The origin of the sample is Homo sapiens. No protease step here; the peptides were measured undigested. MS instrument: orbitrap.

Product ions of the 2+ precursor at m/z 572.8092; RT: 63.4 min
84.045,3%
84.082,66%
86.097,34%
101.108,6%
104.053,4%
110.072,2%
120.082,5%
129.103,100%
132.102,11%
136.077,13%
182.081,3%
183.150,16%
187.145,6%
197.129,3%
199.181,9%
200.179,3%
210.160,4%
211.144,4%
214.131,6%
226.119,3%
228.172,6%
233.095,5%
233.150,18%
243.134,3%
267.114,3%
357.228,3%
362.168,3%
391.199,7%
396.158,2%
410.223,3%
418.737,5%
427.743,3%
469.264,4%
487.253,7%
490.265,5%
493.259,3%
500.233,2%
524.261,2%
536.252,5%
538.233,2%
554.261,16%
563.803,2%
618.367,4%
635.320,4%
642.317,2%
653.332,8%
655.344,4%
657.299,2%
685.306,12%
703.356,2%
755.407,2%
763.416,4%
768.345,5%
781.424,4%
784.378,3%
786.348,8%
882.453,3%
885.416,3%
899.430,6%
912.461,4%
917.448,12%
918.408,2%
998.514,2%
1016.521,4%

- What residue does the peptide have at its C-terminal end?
  Leucine or isoleucine, i.e. L/I.

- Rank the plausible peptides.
  KVFDKYMTI (99%)

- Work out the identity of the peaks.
  Imm-K-NH3 = 84.082 | Imm-L/I = 86.097 | a1 = 101.108 | Imm-M = 104.053 | Imm-F = 120.082 | y1 = 132.102 | Imm-Y = 136.077 | a2 = 200.179 | b2-H2O = 210.160 | b2-NH3 = 211.144 | b2 = 228.172 | y2 = 233.150 | b3-H2O = 357.228 | internal FDK = 391.199 | internal YMT = 396.158 | b4 = 490.265 | internal DKYM = 538.233 | internal FDKY = 554.261 | precursor-H2O^2+ = 563.803 | b5 = 618.367 | y5 = 655.344 | b6-H2O = 763.416 | b6 = 781.424 | y7-H2O = 899.430 | b7 = 912.461 | y7 = 917.448 | y8-H2O = 998.514 | y8 = 1016.521